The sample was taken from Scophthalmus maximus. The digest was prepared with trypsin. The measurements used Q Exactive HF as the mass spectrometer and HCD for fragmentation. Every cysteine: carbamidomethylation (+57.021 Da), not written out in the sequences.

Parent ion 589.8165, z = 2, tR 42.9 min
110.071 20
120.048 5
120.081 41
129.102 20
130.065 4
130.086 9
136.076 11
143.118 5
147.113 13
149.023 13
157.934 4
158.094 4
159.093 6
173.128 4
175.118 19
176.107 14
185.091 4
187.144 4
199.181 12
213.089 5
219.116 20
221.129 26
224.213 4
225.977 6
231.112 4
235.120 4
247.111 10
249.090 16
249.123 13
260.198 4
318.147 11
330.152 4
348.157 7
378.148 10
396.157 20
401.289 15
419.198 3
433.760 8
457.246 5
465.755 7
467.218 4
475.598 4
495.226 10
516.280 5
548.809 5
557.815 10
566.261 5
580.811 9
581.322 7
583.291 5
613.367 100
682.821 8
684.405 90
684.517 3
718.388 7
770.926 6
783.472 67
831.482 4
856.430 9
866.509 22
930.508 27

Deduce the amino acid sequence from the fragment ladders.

In neutral form, the 2+ precursor at m/z 589.8165 has a mass of 1177.618 Da.

The y series is read from the C-terminus and starts from water plus a proton (19.018):
y1 175.118: +156.100 = R
y3 401.289: +226.171 = perhaps L/I + L/I
y5 613.367: +212.078 = a gap that may be D + P (this step gives no order)
y6 684.405: +71.038 = A
y7 783.472: +99.067 = V
y8 930.508: +147.036 = M(+15.99)
How far from the last y ion to MH+? 248.12 = a gap that may be F + T (this step gives no order)

b ions read from the N-terminal end; the starting point is a proton (1.007):
b2 249.123: +248.116 = a gap that may be F + T (this step gives no order)
b3 396.157: +147.034 = M(+15.99)
b4 495.226: +99.069 = V
b5 566.261: +71.035 = A

The steps fix [248.116]M[Oxidation]VA[212.078][226.171]R, where a mass stands for residues that they leave open.

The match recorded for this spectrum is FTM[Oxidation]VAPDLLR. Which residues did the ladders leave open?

248.116: FT, 248.116 by calculation
212.078: PD, 212.080 by calculation
226.171: LL, 226.168 by calculation
The peptide's calculated mass is 1177.617 Da.

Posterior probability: 99%
Ion assignments: y1 (175.118); y3 (401.289); y5 (613.367); y6 (684.405); y7 (783.472); y8 (930.508); y8++ (465.755); y9++ (516.280); b2 (249.123); b3 (396.157); b4 (495.226); b5 (566.261); y1-NH3 (158.094); y8-CH4SO (866.509); y8-CH4SO++ (433.760); y8-NH3++ (457.246); b2-H2O (231.112); b3-H2O (378.148); a2 (221.129); prec-CH4SO++ (557.815); prec-H2O++ (580.811); internal PD-CO (185.091); internal PD (213.089); internal M[Oxidation]V-CO (219.116); internal M[Oxidation]V (247.111); internal TM[Oxidation] (249.090); internal M[Oxidation]VA (318.147); internal TM[Oxidation]V (348.157); internal TM[Oxidation]VA (419.198); Imm-F (120.081)